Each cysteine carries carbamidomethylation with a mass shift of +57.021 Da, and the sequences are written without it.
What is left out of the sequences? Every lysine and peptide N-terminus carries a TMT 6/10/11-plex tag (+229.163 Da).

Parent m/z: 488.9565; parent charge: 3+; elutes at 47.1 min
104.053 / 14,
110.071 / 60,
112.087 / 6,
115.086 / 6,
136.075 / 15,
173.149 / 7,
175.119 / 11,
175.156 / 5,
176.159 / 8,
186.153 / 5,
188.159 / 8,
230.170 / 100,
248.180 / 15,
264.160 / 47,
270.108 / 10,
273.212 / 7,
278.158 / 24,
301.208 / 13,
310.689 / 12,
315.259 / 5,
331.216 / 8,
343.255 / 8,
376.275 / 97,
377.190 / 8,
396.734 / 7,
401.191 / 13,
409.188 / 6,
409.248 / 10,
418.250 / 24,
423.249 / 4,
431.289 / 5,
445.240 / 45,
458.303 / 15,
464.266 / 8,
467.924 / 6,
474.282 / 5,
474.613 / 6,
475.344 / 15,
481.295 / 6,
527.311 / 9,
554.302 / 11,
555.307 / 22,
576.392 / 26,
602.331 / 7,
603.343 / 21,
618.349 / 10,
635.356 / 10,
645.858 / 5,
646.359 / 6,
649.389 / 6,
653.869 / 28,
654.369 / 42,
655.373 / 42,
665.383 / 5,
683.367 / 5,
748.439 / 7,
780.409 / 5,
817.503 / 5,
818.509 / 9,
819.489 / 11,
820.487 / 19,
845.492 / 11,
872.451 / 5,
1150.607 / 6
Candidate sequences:
1. AYRPGDTVK [secure, 99%]
Mods: only the fixed ones; Precursor error: -1.7 ppm; Backbone bonds with an ion: 7 of 8; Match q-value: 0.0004; Order not shown by the fragments: G5-D6
Fragment assignments:
104.053 / 14 (?),
110.071 / 60 (?),
112.087 / 6 (imm(R-NH3)),
115.086 / 6 (?),
136.075 / 15 (imm(Y)),
173.149 / 7 (?),
175.119 / 11 (?),
175.156 / 5 (?),
176.159 / 8 (?),
186.153 / 5 (?),
188.159 / 8 (?),
230.170 / 100 (intact tag),
248.180 / 15 (?),
264.160 / 47 (?),
270.108 / 10 (int. PGD),
273.212 / 7 (a1),
278.158 / 24 (?),
301.208 / 13 (b1),
310.689 / 12 (b3(2+)),
315.259 / 5 (?),
331.216 / 8 (?),
343.255 / 8 (?),
376.275 / 97 (y1),
377.190 / 8 (?),
396.734 / 7 (?),
401.191 / 13 (?),
409.188 / 6 (?),
409.248 / 10 (?),
418.250 / 24 (?),
423.249 / 4 (y6(2+)),
431.289 / 5 (?),
445.240 / 45 (b6(2+)),
458.303 / 15 (?),
464.266 / 8 (b2),
467.924 / 6 (?),
474.282 / 5 (?),
474.613 / 6 (?),
475.344 / 15 (y2),
481.295 / 6 (?),
527.311 / 9 (?),
554.302 / 11 (?),
555.307 / 22 (?),
576.392 / 26 (y3),
602.331 / 7 (?),
603.343 / 21 (b3-NH3),
618.349 / 10 (?),
635.356 / 10 (?),
645.858 / 5 (?),
646.359 / 6 (?),
649.389 / 6 (?),
653.869 / 28 (?),
654.369 / 42 (?),
655.373 / 42 (?),
665.383 / 5 (?),
683.367 / 5 (?),
748.439 / 7 (y5),
780.409 / 5 (?),
817.503 / 5 (?),
818.509 / 9 (?),
819.489 / 11 (?),
820.487 / 19 (?),
845.492 / 11 (y6),
872.451 / 5 (b6-NH3),
1150.607 / 6 (?)

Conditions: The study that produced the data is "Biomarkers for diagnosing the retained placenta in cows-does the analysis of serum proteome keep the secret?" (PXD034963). Organism: Bos taurus. The sample: material: serum; time: 12-24 h after calving; mixed groups: retained placenta and physiologic puerperium samples plus pooled internal standard. Proteolysis was carried out with trypsin. Instrument = Q Exactive.